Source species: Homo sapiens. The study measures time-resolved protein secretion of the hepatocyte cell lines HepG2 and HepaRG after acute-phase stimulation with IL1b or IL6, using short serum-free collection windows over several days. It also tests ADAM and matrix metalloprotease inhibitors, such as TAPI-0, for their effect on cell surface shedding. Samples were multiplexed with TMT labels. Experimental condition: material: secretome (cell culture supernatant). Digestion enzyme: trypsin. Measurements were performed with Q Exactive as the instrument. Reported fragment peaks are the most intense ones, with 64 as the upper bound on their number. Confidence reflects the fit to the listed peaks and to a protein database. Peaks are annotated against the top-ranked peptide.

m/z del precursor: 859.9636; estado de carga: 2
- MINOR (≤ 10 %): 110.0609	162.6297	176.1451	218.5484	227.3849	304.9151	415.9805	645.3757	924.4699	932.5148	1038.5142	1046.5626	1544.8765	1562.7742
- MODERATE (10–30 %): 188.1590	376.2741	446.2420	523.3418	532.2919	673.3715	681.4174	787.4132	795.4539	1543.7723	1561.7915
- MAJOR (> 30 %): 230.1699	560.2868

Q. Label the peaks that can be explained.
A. 230.1699: cleaved tag, 376.2741: y1, 446.2420: b2, 523.3418: y2, 532.2919: a3, 560.2868: b3, 645.3757: a4, 673.3715: b4, 681.4174: y4, 787.4132: b5, 795.4539: y5, 924.4699: b6, 932.5148: y6, 1038.5142: b7, 1046.5626: y7

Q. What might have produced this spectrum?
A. [TMT6plex]-SENINHNSAFK[TMT6plex] (0.99)